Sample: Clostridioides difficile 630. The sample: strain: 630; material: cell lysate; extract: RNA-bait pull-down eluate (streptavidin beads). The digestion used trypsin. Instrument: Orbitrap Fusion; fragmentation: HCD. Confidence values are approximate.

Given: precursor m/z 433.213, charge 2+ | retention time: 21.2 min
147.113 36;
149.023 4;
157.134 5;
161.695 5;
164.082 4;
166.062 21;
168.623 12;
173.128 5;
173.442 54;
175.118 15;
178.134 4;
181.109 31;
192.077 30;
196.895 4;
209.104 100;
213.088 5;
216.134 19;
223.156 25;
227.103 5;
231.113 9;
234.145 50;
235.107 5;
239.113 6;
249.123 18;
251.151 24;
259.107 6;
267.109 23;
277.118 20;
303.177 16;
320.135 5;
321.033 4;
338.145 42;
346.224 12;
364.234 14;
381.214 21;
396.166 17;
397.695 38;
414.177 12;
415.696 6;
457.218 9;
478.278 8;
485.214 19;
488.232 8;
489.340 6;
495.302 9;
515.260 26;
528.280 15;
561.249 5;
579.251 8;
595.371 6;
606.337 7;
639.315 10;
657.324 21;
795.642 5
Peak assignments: [(147.113, "y1"), (234.145, "y2"), (381.214, "y3"), (528.280, "y4"), (657.324, "y5"), (397.695, "y6^2"), (209.104, "b2"), (338.145, "b3"), (485.214, "b4"), (216.134, "y2-H2O"), (639.315, "y5-H2O"), (320.135, "b3-H2O"), (181.109, "a2"), (457.218, "a4"), (235.107, "int FS"), (239.113, "int HE-CO"), (249.123, "int EF-CO"), (259.107, "int EF-H2O"), (267.109, "int HE"), (277.118, "int EF"), (396.166, "int HEF-H2O"), (414.177, "int HEF"), (561.249, "int HEFF")]
Proposed peptides:
- AHEFFSK, 99%
Modified residues: none; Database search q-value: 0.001; Source protein: ATP synthase gamma chain (atpG, Q180W7); Protein positions: 119-125; Observed mass: 864.411 Da; Stretches of unproven order: none